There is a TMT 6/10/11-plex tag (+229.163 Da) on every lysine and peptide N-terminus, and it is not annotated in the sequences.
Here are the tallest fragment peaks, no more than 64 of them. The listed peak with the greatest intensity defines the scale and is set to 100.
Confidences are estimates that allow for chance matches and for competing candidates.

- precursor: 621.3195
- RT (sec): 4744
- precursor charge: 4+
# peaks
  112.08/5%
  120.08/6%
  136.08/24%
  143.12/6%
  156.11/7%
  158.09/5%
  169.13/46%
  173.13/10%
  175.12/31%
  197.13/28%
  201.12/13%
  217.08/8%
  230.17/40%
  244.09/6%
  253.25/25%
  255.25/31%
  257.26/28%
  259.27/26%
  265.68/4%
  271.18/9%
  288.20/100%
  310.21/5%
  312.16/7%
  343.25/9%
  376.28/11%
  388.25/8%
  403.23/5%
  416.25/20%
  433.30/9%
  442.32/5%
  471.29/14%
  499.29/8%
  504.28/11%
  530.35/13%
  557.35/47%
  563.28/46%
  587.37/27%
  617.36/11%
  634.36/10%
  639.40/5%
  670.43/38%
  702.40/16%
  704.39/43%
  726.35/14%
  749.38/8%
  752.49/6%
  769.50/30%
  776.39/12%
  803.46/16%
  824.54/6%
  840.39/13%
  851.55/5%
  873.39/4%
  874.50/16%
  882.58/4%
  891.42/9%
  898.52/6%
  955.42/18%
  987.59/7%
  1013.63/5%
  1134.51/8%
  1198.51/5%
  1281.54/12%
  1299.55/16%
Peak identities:
175.12,y1
288.20,y2
403.23,y3
504.28,y4
617.36,y5
704.39,y6
803.46,y7
874.50,y8
987.59,y9
416.25,b1
563.28,b2
726.35,b3
840.39,b4
955.42,b5
1198.51,b7
1299.55,b8
158.09,y1-NH3
271.18,y2-NH3
499.29,b2-CH4SO
776.39,b4-CH4SO
891.42,b5-CH4SO
1134.51,b7-CH4SO
1281.54,b8-H2O
388.25,a1
169.13,int PV-CO
173.13,int SL-CO
197.13,int PV
201.12,int SL
217.08,int DT
244.09,int DQ
310.21,int PVI
136.08,immonium Y
230.17,whole tag
What it could be:
- WM[Oxidation]YNDQDTPVIAVSLTDIR - confident
Modifications: oxidation on M2 | Molecular formula: C107[13C]4H173N26[15N]O35S | Theoretical neutral mass: 2481.2413 Da | Matched intensity: 59% | Bonds covered: 16 of 18 | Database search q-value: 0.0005 | Observed mass: 2481.249 Da | Specificity: one end was not made by the enzyme | Order not fixed by the main ion series: Q6-D7, P9-V10

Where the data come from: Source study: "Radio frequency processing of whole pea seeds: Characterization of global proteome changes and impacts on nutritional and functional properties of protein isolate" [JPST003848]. The sample comes from Lathyrus oleraceus subsp. oleraceus. Sample conditions: material: seed protein isolate. Digestion enzyme: trypsin. Analysis was carried out on Q Exactive.